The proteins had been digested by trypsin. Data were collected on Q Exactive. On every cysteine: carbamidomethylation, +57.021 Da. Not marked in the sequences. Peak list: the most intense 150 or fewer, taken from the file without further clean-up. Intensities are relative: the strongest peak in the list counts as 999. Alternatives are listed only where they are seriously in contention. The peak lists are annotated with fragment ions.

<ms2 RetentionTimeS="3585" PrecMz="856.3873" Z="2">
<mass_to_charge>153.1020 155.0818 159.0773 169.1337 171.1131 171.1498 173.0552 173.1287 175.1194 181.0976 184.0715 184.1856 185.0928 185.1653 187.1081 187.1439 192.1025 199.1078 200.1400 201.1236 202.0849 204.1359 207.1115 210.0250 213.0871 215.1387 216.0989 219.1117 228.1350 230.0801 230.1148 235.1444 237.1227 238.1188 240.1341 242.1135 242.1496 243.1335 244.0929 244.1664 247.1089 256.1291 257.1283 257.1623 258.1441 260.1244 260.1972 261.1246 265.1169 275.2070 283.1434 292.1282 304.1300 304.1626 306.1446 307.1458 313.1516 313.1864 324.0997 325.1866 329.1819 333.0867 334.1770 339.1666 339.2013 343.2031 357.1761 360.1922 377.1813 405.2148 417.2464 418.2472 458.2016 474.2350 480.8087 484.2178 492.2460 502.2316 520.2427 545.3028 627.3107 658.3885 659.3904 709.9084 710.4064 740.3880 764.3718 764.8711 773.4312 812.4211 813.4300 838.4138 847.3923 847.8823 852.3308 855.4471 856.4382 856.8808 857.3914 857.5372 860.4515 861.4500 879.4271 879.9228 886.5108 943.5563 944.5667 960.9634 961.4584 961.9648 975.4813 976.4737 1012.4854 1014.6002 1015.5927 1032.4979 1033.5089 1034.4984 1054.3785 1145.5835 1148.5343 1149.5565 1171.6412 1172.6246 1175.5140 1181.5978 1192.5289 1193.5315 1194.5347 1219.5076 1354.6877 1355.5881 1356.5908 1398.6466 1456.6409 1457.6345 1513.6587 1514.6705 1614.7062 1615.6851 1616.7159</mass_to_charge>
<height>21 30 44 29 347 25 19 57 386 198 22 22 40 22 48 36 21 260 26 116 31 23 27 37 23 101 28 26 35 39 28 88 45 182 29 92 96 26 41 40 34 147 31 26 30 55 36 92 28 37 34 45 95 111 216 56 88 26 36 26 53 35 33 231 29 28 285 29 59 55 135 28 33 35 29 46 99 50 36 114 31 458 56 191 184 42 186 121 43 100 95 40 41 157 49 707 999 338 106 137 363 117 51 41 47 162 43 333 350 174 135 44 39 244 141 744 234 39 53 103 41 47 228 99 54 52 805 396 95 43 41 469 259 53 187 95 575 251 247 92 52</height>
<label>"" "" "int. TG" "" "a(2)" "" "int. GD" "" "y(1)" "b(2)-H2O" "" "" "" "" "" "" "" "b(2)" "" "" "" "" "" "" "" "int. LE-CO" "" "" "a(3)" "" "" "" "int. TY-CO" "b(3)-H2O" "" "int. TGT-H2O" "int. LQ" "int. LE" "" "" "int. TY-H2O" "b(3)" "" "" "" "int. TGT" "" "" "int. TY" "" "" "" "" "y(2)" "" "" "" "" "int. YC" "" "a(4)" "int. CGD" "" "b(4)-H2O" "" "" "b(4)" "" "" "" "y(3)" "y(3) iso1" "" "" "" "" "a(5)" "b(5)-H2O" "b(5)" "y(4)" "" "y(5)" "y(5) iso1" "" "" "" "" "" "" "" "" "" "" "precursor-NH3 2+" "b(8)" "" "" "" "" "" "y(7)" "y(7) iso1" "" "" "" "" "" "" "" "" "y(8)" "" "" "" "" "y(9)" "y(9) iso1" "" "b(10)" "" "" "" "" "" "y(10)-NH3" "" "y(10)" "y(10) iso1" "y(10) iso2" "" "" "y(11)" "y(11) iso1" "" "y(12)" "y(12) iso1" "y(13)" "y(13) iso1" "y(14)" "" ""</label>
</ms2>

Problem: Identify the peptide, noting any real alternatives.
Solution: PTGTYCGDSDLQLER
How sure: 99%

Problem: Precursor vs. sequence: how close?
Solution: The calculated m/z comes out at 856.3832, for an error of +4.7 ppm.

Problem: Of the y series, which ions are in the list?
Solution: y1, y2, y3, y4, y5, y7, y8, y9, y10, y11, y12, y13 and y14.

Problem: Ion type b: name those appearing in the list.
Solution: b2, b3, b4, b5, b8 and b10.

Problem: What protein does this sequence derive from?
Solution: Tubulin beta chain (A1YZ12), residues 17 to 31.